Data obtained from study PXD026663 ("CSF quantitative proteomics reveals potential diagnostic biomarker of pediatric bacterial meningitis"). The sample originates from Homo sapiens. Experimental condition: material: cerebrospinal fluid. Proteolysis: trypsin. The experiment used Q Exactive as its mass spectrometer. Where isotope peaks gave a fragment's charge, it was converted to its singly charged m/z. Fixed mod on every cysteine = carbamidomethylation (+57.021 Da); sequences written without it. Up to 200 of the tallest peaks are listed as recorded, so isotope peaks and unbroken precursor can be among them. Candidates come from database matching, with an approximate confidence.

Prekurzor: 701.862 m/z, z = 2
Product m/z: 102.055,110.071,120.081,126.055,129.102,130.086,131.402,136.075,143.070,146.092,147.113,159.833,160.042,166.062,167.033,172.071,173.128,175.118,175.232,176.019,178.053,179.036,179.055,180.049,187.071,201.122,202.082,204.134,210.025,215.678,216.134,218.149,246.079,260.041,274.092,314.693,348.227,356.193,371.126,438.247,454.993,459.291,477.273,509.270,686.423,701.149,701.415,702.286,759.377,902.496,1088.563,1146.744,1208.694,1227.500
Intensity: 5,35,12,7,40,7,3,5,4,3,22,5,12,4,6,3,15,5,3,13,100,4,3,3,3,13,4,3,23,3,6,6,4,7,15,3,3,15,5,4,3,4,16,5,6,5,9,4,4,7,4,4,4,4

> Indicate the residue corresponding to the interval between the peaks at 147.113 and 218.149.
A gap of 71.036 fits alanine (A), residue mass 71.037.

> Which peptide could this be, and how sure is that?
ISNGESEVQQLAK, 0.99

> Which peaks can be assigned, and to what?
- imm. E, 102.06
- y1-H2O+, 129.10
- y1-NH3+, 130.09
- y1+, 147.11
- a2+, 173.13
- b2+, 201.12
- y2+, 218.15
- y4+, 459.29
- y6+, 686.42
- y8+, 902.50
- y10+, 1088.56

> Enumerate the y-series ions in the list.
y1, y2, y4, y6, y8 and y10.

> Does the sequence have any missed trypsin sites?
There are none.